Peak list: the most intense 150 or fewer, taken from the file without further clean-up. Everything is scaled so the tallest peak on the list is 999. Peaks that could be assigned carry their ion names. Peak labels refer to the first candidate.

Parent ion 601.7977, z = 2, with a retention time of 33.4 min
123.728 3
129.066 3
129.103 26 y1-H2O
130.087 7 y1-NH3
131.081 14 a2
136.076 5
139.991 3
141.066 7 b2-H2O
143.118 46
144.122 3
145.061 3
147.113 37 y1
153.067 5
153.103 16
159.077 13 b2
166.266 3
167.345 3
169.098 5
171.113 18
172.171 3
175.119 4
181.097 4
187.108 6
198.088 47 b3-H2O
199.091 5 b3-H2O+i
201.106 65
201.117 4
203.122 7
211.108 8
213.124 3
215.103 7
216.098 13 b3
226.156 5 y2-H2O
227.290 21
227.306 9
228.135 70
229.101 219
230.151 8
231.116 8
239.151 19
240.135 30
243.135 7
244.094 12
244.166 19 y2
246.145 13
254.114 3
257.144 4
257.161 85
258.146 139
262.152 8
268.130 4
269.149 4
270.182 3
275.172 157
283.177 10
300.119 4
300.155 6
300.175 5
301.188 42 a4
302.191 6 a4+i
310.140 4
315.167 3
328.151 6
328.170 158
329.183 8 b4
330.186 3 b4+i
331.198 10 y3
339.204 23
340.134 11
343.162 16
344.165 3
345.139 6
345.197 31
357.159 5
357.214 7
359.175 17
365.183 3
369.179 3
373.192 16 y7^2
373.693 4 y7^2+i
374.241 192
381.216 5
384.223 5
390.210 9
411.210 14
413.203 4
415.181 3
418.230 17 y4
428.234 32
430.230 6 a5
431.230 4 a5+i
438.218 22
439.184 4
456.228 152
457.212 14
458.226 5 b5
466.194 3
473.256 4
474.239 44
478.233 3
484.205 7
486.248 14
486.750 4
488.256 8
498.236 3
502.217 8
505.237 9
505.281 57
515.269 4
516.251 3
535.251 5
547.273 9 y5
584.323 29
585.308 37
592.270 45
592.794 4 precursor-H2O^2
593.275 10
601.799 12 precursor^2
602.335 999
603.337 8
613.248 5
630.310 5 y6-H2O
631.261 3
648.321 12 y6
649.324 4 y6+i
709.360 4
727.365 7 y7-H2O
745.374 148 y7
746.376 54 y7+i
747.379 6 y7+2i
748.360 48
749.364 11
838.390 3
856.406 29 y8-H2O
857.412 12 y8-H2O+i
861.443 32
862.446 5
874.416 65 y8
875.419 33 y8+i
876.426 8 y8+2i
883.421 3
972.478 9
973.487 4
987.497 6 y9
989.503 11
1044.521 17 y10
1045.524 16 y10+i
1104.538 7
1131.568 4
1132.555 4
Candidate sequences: {"ASGIEPTESSPK": "almost certain, 99%"}
Molecular formula: C50H83N13O21
Mass error: -1.5 ppm
Intensity explained: 19%
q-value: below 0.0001

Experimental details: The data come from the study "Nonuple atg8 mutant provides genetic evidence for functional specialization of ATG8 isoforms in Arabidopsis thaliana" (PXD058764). Organism of origin: Arabidopsis thaliana. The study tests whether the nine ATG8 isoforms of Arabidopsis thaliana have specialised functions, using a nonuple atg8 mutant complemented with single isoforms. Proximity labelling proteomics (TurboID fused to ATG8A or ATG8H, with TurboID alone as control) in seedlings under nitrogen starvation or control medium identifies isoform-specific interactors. Recorded for this sample: strain: Col-0; material: seedlings, 7-day-old; extract: streptavidin pull-down of biotinylated proteins, on-bead trypsin digest. Proteins were cut into peptides with trypsin. Instrument = Orbitrap Exploris 480; fragmentation = HCD.